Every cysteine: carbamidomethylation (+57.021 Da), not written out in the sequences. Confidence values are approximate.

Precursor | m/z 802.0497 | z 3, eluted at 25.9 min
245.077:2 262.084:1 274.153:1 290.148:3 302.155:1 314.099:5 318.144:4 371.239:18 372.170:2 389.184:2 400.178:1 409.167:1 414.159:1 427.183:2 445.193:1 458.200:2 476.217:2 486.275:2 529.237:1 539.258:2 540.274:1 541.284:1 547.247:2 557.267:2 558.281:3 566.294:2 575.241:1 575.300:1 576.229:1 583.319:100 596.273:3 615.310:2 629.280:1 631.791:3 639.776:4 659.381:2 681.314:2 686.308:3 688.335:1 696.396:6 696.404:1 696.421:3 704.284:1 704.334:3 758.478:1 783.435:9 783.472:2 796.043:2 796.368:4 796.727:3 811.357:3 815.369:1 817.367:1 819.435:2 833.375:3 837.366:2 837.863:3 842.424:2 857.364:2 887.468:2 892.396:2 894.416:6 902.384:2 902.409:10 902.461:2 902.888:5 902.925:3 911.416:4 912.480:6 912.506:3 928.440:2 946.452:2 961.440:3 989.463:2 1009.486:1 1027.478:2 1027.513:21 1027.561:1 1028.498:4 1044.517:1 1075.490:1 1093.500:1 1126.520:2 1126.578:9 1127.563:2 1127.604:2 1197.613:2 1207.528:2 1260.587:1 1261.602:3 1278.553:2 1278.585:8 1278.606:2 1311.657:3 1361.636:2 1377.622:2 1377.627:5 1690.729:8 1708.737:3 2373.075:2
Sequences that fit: {"W(+31.99)VASVEELM(+15.99)NAVDESIPDPVR": "fairly high, 90%"}
Modifications: dioxidation on W1 and oxidation on M9
Chemical formula: C103H162N26O38S
Mass error: +0.4 ppm
Share of listed intensity explained: 61%
Backbone bonds with an ion: 16 of 20
Neutral mass: 2403.127 Da
Marked peaks: 583.319 -> y5; 1027.513 -> y9; 371.239 -> y3; 783.435 -> y7; 1126.578 -> y10; 1690.729 -> b15-H2O; 912.480 -> y8; 1377.627 -> b12; 318.144 -> b2; 796.368 -> prec-NH3+++; 1708.737 -> b15; 833.375 -> b7; 1311.657 -> y12; 290.148 -> a2; 704.334 -> b6; 686.308 -> b6-H2O; 796.043 -> prec-H2O+++; 557.267 -> b5-H2O; 486.275 -> y4; 1207.528 -> b10; 1127.563 -> y10 iso1; 928.440 -> b8-H2O; 946.452 -> b8; 458.200 -> b4-H2O; 389.184 -> b3; 476.217 -> b4; 1197.613 -> y11; 245.077 -> internal DE; 566.294 -> y5-NH3; 1278.553 -> b11; 262.084 -> internal M(+15.99)N; 445.193 -> internal SVEE; 815.369 -> b7-H2O; 1093.500 -> b9; 1009.486 -> y9-H2O; 696.404 -> y6; 1075.490 -> b9-H2O; 1260.587 -> b11-H2O; 400.178 -> internal NAVD

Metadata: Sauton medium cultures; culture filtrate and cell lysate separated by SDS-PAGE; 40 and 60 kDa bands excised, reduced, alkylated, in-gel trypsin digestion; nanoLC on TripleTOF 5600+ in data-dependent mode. Sample conditions: organism: Mycobacterium bovis BCG; medium: Sauton medium; extract: SDS-PAGE gel band, in-gel trypsin digest. Protease used: trypsin. The instrument in this experiment was TripleTOF 5600.